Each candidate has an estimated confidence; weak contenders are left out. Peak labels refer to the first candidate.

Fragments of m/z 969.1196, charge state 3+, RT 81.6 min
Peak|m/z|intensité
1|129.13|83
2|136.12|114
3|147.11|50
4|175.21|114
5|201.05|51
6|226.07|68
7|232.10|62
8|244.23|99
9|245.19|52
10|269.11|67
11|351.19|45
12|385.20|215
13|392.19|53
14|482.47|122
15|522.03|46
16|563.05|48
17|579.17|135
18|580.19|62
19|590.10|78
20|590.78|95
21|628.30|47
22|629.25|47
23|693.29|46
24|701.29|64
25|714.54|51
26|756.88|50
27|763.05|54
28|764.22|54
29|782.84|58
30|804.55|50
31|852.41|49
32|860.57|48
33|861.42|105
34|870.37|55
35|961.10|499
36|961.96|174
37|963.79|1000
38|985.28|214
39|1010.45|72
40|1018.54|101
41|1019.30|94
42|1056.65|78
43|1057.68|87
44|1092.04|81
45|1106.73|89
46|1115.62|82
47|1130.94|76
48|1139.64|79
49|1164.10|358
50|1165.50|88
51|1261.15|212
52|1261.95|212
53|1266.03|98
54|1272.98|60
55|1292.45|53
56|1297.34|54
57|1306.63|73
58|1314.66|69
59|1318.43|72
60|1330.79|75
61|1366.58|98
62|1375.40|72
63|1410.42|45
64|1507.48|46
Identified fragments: 175.21 -> y1 +R, 579.17 -> y5, 482.47 -> y8^2 +IRD, 590.78 -> y10^2 +SE, 961.10 -> y17^2, 1018.54 -> y18^2 +D, 1139.64 -> y20^2 +LE, 1261.15 -> y22^2 +NE, 1318.43 -> y23^2 +D, 1375.40 -> y24^2 +L, 385.20 -> b3 +RLD, 628.30 -> b5 +NE, 870.37 -> b7 +LE, 985.28 -> b8 +D, 714.54 -> b12^2, 1106.73 -> b19^2, 1164.10 -> b20^2 +D, 1330.79 -> b23^2 +AMM, 129.13 -> a1, 580.19 -> y5 M+1
Putative peptide: RLDNELEDAEQNLGESEIRDAMMAR
Match confidence: high
Mods: none
Precursor mass error: +1.0 ppm
Intensity explained: 40%
Cleavages seen: 13 of 24
Taxon: Xenopus laevis
Stretches of unproven order: N4-E5, L6-E7, A9-N12, L13-E15, S16-E17, I18-R19, A21-M23

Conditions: This sample is of Xenopus laevis origin. Sample details: material: egg extract; extract: biotinylated H3.3 N-terminal tail peptide pull-down, streptavidin beads. Peptides were generated by digestion with trypsin. Data were collected with HCD fragmentation on Orbitrap Fusion. MS2 resolution: low (0.5 m/z tolerance).